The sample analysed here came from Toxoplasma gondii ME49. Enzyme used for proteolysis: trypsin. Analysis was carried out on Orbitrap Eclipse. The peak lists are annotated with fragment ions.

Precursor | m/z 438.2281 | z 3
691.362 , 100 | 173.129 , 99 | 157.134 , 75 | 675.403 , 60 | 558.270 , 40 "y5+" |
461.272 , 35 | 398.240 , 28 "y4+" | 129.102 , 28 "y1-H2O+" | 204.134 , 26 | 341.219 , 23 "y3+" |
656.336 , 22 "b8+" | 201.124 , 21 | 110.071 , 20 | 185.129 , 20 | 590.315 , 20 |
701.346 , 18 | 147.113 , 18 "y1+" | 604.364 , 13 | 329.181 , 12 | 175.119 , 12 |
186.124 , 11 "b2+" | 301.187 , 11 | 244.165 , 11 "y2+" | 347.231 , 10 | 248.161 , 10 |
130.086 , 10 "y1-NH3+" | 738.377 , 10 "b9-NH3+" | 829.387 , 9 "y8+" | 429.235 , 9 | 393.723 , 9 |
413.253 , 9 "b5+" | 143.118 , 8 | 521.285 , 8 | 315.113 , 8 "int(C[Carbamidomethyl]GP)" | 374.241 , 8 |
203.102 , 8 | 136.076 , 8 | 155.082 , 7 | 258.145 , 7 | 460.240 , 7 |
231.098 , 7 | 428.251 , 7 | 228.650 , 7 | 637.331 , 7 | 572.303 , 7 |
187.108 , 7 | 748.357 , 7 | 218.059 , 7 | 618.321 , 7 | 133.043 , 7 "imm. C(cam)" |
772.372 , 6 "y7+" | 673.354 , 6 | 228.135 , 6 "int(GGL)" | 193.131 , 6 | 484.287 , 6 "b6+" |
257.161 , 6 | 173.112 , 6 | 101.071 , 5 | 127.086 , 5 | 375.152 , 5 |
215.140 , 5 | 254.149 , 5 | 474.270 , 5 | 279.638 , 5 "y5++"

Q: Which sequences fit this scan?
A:
1) GKGGLAGDVC[Carbamidomethyl]GPPK 0.99
Probably mixed in: ALTESGLGK/2 at m/z 438.25, with b2+ 185.129, y2+ 204.134, y4+ 374.241, y5+ 461.272, y6+ 590.315, y7+ 691.362